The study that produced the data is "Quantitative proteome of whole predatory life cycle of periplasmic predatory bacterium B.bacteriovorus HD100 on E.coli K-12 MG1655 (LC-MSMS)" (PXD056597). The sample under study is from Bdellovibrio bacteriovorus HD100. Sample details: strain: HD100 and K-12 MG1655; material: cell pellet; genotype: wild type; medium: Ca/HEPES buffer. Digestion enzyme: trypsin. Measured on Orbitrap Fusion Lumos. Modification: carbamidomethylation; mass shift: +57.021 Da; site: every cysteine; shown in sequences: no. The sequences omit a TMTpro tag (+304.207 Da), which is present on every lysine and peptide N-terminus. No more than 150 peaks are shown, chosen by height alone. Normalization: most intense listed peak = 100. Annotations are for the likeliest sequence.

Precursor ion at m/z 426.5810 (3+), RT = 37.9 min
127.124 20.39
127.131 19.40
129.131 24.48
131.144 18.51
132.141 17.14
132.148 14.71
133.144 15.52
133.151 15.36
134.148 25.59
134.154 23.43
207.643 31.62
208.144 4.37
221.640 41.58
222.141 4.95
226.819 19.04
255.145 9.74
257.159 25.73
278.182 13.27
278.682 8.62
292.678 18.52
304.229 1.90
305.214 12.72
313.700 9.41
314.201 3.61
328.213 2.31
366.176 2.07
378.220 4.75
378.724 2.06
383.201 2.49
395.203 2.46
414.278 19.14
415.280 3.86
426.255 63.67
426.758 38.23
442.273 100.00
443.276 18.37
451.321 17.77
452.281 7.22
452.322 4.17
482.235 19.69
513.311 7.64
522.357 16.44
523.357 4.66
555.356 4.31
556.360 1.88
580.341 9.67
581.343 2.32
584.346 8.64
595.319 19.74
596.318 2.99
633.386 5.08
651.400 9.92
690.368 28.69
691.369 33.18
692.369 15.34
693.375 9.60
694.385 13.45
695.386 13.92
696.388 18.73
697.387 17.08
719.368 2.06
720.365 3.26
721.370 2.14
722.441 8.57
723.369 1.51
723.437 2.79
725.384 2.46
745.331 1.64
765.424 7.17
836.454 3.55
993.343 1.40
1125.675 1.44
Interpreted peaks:
395.203  y3 +GYR
482.235  y4 +S
595.319  y5 +I
694.385  y6 +V
765.424  y7 +A
836.454  y8 +A
442.273  b1 +H
221.640  b1^2+
513.311  b2 +A
257.159  b2^2+
584.346  b3 +A
292.678  b3^2+
414.278  a1
305.214  cleaved tag
127.124  reporter ion
127.131  reporter ion
129.131  reporter ion
131.144  reporter ion
132.141  reporter ion
132.148  reporter ion
133.144  reporter ion
133.151  reporter ion
134.148  reporter ion
134.154  reporter ion
222.141  b1^2+ iso1
415.280  a1 iso1
443.276  b1 iso1
596.318  y5 iso1
Proposed sequence: HAAVISGYR (very high, 99%)
Error: -0.1 ppm; Bonds covered: 6 of 8; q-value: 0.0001; Species: Bdellovibrio bacteriovorus; Order not fixed by the main ion series: G7-R9